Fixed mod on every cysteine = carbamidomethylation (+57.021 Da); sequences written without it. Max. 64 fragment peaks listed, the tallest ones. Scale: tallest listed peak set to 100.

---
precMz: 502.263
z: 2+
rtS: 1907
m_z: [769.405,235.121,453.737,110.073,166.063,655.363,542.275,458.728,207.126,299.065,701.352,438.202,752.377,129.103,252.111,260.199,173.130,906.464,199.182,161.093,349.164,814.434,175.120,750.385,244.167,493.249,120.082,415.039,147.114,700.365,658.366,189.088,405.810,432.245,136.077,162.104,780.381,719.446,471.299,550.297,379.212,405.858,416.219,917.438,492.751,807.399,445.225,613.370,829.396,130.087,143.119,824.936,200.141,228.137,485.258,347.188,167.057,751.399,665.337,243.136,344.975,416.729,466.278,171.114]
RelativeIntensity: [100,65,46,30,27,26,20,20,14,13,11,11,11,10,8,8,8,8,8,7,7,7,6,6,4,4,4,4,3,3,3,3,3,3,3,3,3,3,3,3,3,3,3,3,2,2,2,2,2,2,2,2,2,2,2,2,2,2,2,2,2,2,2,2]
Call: PHNIYFGR
Confidence: 0.99
Also possible: none in contention
Modified residues: none; Chemical formula: C47H66N14O11; Monoisotopic mass: 1002.5035 Da; Explained intensity: 62%; Backbone bonds with an ion: 6 of 7; Protein's organism: Homo sapiens; Precursor neutral mass: 1002.511 Da; Order not shown by the fragments: F6-G7
Identified fragments: 769.405 is y6 | 235.121 is b2 | 453.737 is y7++ | 110.073 is imm(H) | 655.363 is y5 | 542.275 is y4 | 207.126 is a2 | 752.377 is y6-NH3 | 252.111 is HN internal | 906.464 is y7 | 349.164 is b3 | 175.120 is y1 | 120.082 is imm(F) | 136.077 is imm(Y) | 379.212 is y3 | 445.225 is b4-NH3 | 829.396 is b7 | 200.141 is NI-CO internal | 228.137 is NI internal

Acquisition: The sample was taken from Homo sapiens. Fragmented using HCD.